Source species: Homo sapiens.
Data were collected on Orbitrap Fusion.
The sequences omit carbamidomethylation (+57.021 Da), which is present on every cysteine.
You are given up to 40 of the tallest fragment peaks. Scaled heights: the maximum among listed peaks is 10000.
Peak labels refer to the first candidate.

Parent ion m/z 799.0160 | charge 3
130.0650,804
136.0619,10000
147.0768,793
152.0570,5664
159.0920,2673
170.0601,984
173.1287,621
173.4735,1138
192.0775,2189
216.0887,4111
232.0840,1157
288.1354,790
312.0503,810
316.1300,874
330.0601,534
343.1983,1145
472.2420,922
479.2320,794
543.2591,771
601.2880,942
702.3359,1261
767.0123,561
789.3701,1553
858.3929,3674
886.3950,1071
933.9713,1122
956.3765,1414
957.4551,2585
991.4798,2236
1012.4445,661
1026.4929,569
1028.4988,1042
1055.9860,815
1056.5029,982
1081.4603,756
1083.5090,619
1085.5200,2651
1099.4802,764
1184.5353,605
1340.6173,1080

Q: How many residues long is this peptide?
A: Length: 22 residues.

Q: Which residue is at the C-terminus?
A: Arginine (R).

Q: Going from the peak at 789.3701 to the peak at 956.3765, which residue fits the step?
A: Gap 167.0064: serine (S) with phosphorylation, residue mass 166.9984.

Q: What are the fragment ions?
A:
imm W	159.0920
a2	288.1354
b2	316.1300
y3	343.1983
y4	472.2420
y9-H3PO4(2+)	479.2320
y11-H3PO4(2+)	543.2591
y5	601.2880
y6	702.3359
y7	789.3701
y8-H3PO4	858.3929
y19-H3PO4(2+)	933.9713
y8	956.3765
y9-H3PO4	957.4551
y20-H3PO4(2+)	991.4798
b9	1012.4445
y10-H3PO4	1028.4988
y21-H3PO4(2+)	1055.9860
y21-H3PO4(2+) isotope	1056.5029
b10-H2O	1081.4603
y11-H3PO4	1085.5200
b10	1099.4802
b13	1340.6173

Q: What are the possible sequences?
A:
1. WEDGSR[Label:13C(6)15N(4)]DGVSLGAVS[Phospho]STEEASR[Label:13C(6)15N(4)] (confidence 90%)
2. WEDGSR[Label:13C(6)15N(4)]DGVSLGAVSS[Phospho]TEEASR[Label:13C(6)15N(4)] (confidence 5%)

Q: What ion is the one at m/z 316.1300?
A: m/z 316.1300, ion b2, the first 2 residues (WE), charge 1+.

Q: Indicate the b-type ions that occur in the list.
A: b2, b9, b10 and b13.